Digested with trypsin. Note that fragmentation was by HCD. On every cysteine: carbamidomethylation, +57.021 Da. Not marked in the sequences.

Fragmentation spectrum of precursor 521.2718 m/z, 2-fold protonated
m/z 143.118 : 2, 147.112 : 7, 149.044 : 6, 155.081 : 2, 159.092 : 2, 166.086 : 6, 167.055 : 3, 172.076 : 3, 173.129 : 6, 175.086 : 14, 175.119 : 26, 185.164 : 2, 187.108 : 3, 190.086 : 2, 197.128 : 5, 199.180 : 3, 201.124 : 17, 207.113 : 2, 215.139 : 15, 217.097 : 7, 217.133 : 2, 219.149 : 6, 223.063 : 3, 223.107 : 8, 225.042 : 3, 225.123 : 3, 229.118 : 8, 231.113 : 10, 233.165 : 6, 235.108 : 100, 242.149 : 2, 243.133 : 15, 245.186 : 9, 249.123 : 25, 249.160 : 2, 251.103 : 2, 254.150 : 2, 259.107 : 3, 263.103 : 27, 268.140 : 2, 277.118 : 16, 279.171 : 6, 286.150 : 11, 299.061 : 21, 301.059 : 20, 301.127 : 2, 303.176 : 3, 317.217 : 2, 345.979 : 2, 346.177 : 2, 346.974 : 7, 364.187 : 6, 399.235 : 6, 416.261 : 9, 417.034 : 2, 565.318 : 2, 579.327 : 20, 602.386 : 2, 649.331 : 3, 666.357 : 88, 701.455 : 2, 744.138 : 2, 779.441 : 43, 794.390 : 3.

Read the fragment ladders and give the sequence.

The precursor has m/z 521.2718 and charge 2+, which gives a neutral mass of 1040.529 Da.

From the C-terminus, the y series, with water plus one proton (19.018) as its origin:
y1 175.119: +156.101 = R
y2 303.176: +128.057 = Q
y3 416.261: +113.085 = L/I
y4 579.327: +163.066 = Y
y5 666.357: +87.030 = S
y6 779.441: +113.084 = L/I
Whole peptide (MH+) minus the last y ion: 262.10 = a gap that may be D + F, or M + M (this step gives no order)

The steps fix {262.10}LSYLQR, where a mass stands for residues that they leave open. Read L as L or I.

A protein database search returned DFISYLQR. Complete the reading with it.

262.10: DF, 262.095 by calculation
Calculated mass 1040.529 Da; observed 1040.529 Da.

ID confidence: very high, 99%
Peak labels: int. IS-CO (173.129) | y1 (175.119) | int. IS (201.124) | int. SY-CO (223.107) | a2 (235.108) | int. LQ (242.149) | int. SY (251.103) | b2 (263.103) | y2-NH3 (286.150) | y2 (303.176) | int. ISY-H2O (346.177) | int. ISY (364.187) | y3-NH3 (399.235) | y3 (416.261) | y4 (579.327) | y5-NH3 (649.331) | y5 (666.357) | y6 (779.441)